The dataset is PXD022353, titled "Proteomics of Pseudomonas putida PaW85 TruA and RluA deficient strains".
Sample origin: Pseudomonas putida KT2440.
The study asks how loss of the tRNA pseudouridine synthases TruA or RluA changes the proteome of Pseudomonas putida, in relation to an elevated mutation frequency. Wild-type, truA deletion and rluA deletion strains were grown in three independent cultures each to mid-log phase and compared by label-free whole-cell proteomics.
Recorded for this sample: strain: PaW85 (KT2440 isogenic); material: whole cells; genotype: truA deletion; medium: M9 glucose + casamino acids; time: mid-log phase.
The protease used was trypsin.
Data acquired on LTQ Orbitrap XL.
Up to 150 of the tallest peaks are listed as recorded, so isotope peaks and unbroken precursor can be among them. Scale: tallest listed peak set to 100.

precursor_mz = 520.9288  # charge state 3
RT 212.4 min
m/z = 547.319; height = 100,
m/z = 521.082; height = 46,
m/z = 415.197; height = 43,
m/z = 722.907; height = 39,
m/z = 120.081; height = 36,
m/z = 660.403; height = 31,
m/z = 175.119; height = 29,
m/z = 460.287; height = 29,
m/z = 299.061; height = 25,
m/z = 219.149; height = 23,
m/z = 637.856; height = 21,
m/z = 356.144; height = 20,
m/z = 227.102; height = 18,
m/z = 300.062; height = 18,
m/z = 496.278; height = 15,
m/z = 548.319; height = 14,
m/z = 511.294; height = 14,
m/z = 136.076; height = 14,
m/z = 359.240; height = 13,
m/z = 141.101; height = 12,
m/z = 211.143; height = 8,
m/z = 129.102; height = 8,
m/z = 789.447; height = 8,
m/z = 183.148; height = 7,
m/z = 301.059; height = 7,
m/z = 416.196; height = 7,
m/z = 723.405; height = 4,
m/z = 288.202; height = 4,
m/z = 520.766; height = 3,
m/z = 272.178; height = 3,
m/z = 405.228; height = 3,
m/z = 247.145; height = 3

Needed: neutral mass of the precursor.
First m/z − 1.00728, then × 3: 1559.765 Da.

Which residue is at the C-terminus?
That is arginine (R).

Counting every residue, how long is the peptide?
Residue count: 13.

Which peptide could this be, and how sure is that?
LWDMPEELSTALR (confidence 0.99)

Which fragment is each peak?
{"175.119": "y1", "288.202": "y2", "359.240": "y3", "460.287": "y4", "547.319": "y5", "660.403": "y6", "789.447": "y7", "415.197": "b3", "272.178": "a2", "227.102": "internal PE", "356.144": "internal PEE", "416.196": "b3 isotope", "548.319": "y5 isotope"}

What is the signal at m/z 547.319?
The ion observed at m/z 547.319 is y5. It represents the last 5 residues (STALR), charge 1+.

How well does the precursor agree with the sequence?
Compared with the calculated m/z (520.9291), the error amounts to -0.5 ppm.